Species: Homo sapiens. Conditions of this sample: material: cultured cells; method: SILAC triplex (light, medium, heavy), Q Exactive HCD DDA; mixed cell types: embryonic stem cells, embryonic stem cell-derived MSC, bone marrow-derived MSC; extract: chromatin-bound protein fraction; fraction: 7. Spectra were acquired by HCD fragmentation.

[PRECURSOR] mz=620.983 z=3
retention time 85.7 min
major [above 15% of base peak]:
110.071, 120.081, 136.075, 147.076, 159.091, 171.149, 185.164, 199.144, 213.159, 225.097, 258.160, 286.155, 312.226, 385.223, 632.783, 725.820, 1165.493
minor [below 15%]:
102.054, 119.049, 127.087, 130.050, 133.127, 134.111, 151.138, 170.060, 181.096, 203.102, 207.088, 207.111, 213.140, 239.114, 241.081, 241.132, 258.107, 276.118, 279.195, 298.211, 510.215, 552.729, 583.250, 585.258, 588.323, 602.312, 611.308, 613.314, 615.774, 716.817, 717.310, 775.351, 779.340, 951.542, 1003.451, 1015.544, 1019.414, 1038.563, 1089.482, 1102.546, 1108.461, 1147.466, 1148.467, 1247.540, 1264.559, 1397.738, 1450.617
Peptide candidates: {"IVVVWVGTNNHGHTAEQ": "confident, 99%"}
Modifications: none
Molecular formula: C82H125N25O25
Theoretical neutral mass: 1859.9278 Da
Taxon: Homo sapiens
Observed mass: 1859.927 Da
Order not fixed by the main ion series: I1-V2, T8-N10, H11-G12, H13-A15
Marked peaks:
y1: 147.076
y2: 276.118
y5: 585.258
y7: 779.340
y10: 1108.461
y11: 1165.493
y11++: 583.250
y12: 1264.559
y12++: 632.783
y13: 1450.617
y13++: 725.820
y14++: 775.351
b2: 213.159
b3: 312.226
y1-NH3: 130.050
y2-H2O: 258.107
y11-H2O: 1147.466
y11-NH3: 1148.467
y12-NH3: 1247.540
y13-H2O++: 716.817
y13-NH3++: 717.310
a2: 185.164
internal-VV-CO: 171.149
internal-VV: 199.144
internal-HT: 239.114
internal-VW-CO: 258.160
internal-VW: 286.155
internal-VVV: 298.211
internal-VVW: 385.223
imm E: 102.054
imm H: 110.071
imm W: 159.091